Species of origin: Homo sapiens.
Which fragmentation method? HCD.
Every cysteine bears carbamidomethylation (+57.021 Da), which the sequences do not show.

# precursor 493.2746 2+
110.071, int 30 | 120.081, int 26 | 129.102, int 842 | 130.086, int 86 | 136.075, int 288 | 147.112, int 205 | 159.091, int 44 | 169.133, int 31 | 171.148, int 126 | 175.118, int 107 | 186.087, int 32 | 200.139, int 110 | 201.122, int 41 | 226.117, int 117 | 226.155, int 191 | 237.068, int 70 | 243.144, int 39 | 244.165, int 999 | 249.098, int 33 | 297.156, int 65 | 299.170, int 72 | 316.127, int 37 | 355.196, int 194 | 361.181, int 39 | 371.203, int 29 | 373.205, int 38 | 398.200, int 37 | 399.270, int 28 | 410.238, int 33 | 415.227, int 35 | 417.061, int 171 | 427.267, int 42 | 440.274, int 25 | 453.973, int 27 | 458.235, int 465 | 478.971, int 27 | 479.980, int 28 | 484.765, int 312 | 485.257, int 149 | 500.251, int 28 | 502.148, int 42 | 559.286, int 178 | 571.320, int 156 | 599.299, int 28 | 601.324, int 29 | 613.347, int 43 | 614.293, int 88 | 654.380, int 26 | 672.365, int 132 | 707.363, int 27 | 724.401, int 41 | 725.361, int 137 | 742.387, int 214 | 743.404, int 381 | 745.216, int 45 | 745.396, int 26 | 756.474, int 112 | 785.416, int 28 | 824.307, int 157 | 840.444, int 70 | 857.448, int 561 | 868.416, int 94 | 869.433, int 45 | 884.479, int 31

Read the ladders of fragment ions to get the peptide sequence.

The precursor ion (m/z 493.2746, charge 2+) has a neutral mass of 984.535 Da.

y series, read from the C-terminus, starting from water plus a proton (19.018):
y1 147.112: +128.094 = K
y2 244.165: +97.053 = P
y3 373.205: +129.040 = E
y4 559.286: +186.081 = W
y5 672.365: +113.079 = L/I
y6 743.404: +71.039 = A
y7 857.448: +114.044 = N
From the last y ion to the whole peptide (MH+): 128.09 = K

For the b series, read from the N-terminus and start from a proton (1.007):
b2 243.144: +242.137 = a gap that fits E + L/I, or K + N (order open)
b4 427.267: +184.123 = a gap that fits A + L/I (order open)
b5 613.347: +186.080 = W
b6 742.387: +129.040 = E
Beyond the last b ion, up to the whole peptide (MH+, less water): 225.14 = a gap that fits K + P (order open)

The peptide matched here is KNALWEPK; its mass is calculated as 984.539 Da. Note that the steps do not separate L from I.

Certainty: 99%
Ions assigned:
147.112 y_1 +K
244.165 y_2 +P
373.205 y_3 +E
559.286 y_4 +W
672.365 y_5 +L
743.404 y_6 +A
857.448 y_7 +N
243.144 b_2 +KN
427.267 b_4 +AL
613.347 b_5 +W
742.387 b_6 +E
129.102 y_1-H2O
130.086 y_1-NH3
226.155 y_2-H2O
355.196 y_3-H2O
226.117 b_2-NH3
297.156 b_3-NH3
410.238 b_4-NH3
725.361 b_6-NH3
399.270 a_4
484.765 precursor-NH3^2
186.087 internal-NA
299.170 internal-NAL
316.127 internal-WE
371.203 internal-ALW
500.251 internal-ALWE
159.091 immonium W